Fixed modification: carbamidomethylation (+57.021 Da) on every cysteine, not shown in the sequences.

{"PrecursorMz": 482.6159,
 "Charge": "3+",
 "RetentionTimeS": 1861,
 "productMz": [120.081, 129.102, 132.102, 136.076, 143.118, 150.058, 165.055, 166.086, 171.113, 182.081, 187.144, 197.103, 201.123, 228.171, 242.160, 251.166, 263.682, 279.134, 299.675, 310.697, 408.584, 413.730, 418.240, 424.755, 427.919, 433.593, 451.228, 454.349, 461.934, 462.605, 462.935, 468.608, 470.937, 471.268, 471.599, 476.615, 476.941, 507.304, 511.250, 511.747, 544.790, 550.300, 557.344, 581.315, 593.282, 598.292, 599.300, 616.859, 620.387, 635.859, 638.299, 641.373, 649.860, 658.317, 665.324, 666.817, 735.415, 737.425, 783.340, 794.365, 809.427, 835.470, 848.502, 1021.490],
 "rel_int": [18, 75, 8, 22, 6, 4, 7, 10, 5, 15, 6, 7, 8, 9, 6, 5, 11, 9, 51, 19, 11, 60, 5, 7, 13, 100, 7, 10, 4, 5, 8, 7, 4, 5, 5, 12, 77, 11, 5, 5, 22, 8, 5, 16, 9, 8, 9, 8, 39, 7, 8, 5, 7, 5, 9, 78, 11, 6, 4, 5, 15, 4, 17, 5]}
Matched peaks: 120.081 F immonium | 166.086 y1 | 197.103 b2-NH3 | 242.160 b4²⁺ | 299.675 b5²⁺ | 310.697 y5²⁺ | 413.730 b7²⁺ | 424.755 y7²⁺ | 476.615 parent-H2O³⁺ | 476.941 parent-NH3³⁺ | 507.304 y4 | 581.315 b5-NH3 | 616.859 y10²⁺ | 620.387 y5 | 735.415 y6 | 809.427 b7-NH3 | 848.502 y7
Likeliest peptide: GRIRDIDLKRGF [99%]
Molecular formula: C63H108N22O17 | Matched intensity: 39% | Cleavages seen: 7 of 11 | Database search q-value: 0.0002 | Species: Homo sapiens | Neutral mass: 1444.826 Da

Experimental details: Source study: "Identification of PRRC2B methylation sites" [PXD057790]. Source organism: Homo sapiens. Sample details: strain: HEK 293T; extract: chymotrypsin digest. The peptides come from proteins digested with chymotrypsin. Note that the data were acquired on Q Exactive with HCD fragmentation.